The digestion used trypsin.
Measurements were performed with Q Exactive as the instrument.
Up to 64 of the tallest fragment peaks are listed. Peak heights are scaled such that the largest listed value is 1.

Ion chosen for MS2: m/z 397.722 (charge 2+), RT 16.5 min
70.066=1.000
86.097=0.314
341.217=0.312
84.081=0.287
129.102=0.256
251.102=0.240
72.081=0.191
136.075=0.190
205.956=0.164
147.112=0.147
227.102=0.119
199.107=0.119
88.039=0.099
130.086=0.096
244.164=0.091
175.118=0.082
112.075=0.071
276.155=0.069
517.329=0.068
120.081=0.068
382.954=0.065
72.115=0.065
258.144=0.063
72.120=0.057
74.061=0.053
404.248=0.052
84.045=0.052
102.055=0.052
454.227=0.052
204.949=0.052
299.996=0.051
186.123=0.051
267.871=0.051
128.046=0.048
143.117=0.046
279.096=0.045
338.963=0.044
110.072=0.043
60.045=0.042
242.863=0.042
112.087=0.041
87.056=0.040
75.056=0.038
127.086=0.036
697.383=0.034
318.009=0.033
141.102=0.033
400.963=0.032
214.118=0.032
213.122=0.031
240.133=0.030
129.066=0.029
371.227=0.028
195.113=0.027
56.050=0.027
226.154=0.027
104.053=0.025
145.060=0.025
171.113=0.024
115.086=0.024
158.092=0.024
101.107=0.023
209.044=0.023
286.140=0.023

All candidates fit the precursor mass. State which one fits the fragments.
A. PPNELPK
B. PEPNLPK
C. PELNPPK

Pick C, PELNPPK. The b and y ion matches total 4 for A, 4 for B and 6 for C.

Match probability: 95%
Annotated peaks: immonium P 70.066; immonium L/I 86.097; y3 341.217; immonium K-NH3 84.081; y1-H2O 129.102; y1 147.112; b2 227.102; a2 199.107; y1-NH3 130.086; y2 244.164; immonium E-H2O 84.045; immonium E 102.055; b4 454.227; immonium N 87.056; y6 697.383; y2-H2O 226.154; immonium K 101.107